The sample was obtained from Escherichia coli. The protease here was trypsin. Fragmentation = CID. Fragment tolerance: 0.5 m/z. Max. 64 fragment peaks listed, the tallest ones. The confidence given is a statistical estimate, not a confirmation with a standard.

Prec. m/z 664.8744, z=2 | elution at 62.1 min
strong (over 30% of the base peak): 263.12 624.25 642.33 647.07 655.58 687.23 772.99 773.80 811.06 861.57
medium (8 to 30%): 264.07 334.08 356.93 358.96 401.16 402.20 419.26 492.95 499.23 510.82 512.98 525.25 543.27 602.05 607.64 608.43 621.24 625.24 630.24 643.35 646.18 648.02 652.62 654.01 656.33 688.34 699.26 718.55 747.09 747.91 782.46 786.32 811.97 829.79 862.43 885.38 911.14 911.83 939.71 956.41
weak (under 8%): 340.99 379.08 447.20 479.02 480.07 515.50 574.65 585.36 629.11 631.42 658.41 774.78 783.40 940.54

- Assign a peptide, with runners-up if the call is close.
  SATIAVVGPLADSK
Match confidence: confident

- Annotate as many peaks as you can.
  y6 (630.24), y7 (687.23), y8 (786.32), y9 (885.38), y10 (956.41), y10(2+) (479.02), y13(2+) (621.24), b6 (543.27), b7 (642.33), b8 (699.26), y4-H2O (402.20), b6-H2O (525.25), b7-H2O (624.25), precursor-H2O(2+) (655.58), b7-H2O iso1 (625.24), y6 iso1 (631.42), b7 iso1 (643.35), y7 iso1 (688.34)